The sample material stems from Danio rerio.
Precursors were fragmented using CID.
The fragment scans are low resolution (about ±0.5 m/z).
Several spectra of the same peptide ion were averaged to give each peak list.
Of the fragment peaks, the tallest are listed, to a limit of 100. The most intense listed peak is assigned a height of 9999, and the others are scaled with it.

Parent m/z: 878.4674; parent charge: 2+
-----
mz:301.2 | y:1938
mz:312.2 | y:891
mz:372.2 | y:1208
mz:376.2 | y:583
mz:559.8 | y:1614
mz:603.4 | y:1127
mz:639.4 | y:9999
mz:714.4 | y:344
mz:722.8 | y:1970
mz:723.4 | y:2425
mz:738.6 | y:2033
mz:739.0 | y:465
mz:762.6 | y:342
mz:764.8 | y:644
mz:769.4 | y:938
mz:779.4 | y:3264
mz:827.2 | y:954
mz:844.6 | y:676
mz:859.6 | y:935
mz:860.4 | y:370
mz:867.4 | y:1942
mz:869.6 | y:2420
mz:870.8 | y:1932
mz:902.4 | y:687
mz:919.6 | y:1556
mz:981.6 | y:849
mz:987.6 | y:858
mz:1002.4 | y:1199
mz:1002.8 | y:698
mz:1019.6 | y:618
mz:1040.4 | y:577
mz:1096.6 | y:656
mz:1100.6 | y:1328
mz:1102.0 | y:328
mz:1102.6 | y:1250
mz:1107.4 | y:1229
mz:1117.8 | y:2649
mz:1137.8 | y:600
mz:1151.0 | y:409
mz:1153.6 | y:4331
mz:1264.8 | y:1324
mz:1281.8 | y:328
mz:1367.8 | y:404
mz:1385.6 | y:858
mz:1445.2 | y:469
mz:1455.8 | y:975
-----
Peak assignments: y(3) at 301.2, y(4) at 372.2, y(7) at 639.4, y(8) at 738.6, y(9) at 867.4, y(10) at 981.6, y(11) at 1096.6, y(12) at 1153.6, y(13) at 1281.8, y(14)^2+ at 722.8, y(15)^2+ at 779.4, b(3) at 312.2, b(5) at 603.4, b(14) at 1455.8, b(10)-NH3 at 1100.6, b(13)-NH3 at 1367.8, precursor-H2O^2+ at 869.6
Best hit: VVIYQGDNEVPAVAGPK
Chance of being right: 0.99
Modifications: none
Theoretical neutral mass: 1754.9203 Da
Order not shown by the fragments: P11-V13, G15-K17